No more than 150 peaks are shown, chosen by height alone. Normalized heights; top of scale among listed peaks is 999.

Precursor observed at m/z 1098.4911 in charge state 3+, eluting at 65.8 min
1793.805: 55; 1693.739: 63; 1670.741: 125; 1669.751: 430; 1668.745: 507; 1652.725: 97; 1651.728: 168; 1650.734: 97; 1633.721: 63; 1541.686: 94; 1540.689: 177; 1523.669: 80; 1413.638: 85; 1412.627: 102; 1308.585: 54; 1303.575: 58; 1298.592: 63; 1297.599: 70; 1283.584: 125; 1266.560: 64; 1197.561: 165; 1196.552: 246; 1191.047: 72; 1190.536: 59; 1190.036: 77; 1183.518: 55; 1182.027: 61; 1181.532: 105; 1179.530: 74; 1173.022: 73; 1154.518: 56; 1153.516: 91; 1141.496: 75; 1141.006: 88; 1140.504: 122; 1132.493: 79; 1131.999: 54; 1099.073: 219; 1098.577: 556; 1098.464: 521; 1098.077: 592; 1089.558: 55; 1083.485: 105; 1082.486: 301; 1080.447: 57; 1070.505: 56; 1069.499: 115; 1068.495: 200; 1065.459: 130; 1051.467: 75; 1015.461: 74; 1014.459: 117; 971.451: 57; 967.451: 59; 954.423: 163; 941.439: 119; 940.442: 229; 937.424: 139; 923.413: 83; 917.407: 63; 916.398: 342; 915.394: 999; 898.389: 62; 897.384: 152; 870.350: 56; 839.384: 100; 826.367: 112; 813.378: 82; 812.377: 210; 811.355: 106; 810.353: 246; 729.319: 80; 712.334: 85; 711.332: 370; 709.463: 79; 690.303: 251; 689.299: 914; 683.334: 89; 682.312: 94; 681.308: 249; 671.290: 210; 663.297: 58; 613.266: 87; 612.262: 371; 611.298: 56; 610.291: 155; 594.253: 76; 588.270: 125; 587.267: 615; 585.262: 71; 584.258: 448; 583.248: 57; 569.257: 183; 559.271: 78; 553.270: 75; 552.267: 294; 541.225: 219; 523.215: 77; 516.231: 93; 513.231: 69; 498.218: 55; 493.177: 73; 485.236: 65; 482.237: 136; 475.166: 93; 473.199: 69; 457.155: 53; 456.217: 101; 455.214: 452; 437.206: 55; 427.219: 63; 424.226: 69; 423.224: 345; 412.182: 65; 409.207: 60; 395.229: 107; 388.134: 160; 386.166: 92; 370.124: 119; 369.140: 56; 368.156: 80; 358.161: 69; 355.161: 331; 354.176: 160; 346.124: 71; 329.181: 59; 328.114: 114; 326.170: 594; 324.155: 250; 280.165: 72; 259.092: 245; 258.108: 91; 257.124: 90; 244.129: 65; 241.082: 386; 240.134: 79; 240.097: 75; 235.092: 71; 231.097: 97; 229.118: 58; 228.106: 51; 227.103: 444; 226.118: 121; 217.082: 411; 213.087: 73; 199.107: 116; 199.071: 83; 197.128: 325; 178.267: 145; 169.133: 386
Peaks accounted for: 235.092: y2 +ES, 493.177: y4 +EE, 689.299: y6 +PV, 915.394: y8 +PE, 1014.459: y9 +V, 516.231: b4, 587.267: b5 +A, 812.377: b7 +PQ, 940.442: b8 +Q, 1068.495: b9 +Q, 1196.552: b10 +Q, 1283.584: b11 +S, 1412.627: b12 +E, 1540.689: b13 +Q, 1668.745: b14 +Q, 1140.504: b20^2+, 1190.036: b21^2+ +V, 217.082: y2-18, 346.124: y3-18, 475.166: y4-18, 671.290: y6-18, 897.384: y8-18, 240.134: b2-18, 498.218: b4-18, 569.257: b5-18, 923.413: b8-17, 1051.467: b9-17, 1179.530: b10-17, 1266.560: b11-17, 1523.669: b13-17, 1650.734: b14-18, 1651.728: b14-17, 826.367: b14-17^2+, 1181.532: b21-17^2+, 559.271: a5, 240.097: internal GEA-18, 258.108: internal GEA, 324.155: internal PEP, 326.170: internal VPE, 354.176: internal PQQ, 355.161: internal QPE, 358.161: internal VEE, 368.156: internal EQQ-18, 370.124: internal EEE-18, 386.166: internal EQQ, 388.134: internal EEE, 412.182: internal PEQG, 423.224: internal VPEP, 455.214: internal EPVE, 473.199: internal QQSE, 482.237: internal PQQQ, 541.225: internal PEQGE, 552.267: internal PEPVE, 584.258: internal PVEEE, 610.291: internal PQQQQ, 612.262: internal PEQGEA, 681.308: internal PEPVEE, 424.226: internal VPEP M+1, 456.217: internal EPVE M+1, 553.270: internal PEPVE M+1, 585.262: internal PVEEE M+1, 588.270: b5 M+1, 611.298: internal PQQQQ M+1, 613.266: internal PEQGEA M+1, 682.312: internal PEPVEE M+1, 690.303: y6 M+1, 813.378: b7 M+1, 898.389: y8-18 M+1, 916.398: y8 M+1, 917.407: y8 M+2, 941.439: b8 M+1, 1015.461: y9 M+1, 1069.499: b9 M+1, 1070.505: b9 M+2, 1141.006: b20^2+ M+1, 1182.027: b21-17^2+ M+1, 1190.536: b21^2+ M+1, 1191.047: b21^2+ M+2, 1197.561: b10 M+1, 1413.638: b12 M+1, 1541.686: b13 M+1, 1652.725: b14-17 M+1, 1669.751: b14 M+1, 1670.741: b14 M+2
Rank 1: KEEEAPQQQQSEQQPEQGEAVPEPVEEES
Posterior probability: 0.99
Formula: C135H209N37O59 | Mass error: +0.7 ppm | Matched intensity: 63% | Bonds covered: 15 of 28 | Protein match: Coatomer subunit beta' (SEC27, P41811) | Position in protein: 861-889 | Precursor neutral mass: 3292.451 Da | Order not fixed by the main ion series: K1-E4, P6-Q7, P15-A20, P22-E23, P24-V25, E28-S29

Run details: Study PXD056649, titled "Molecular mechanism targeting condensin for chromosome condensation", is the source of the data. Species of origin: Saccharomyces cerevisiae. Recorded for this sample: material: recombinant full-length Sgo1 with condensin holo-complex; treatment: BS3 crosslinking; extract: gel band, GluC then trypsin digest. Peptides were generated by digestion with trypsin. For these measurements the instrument was Orbitrap Fusion Lumos.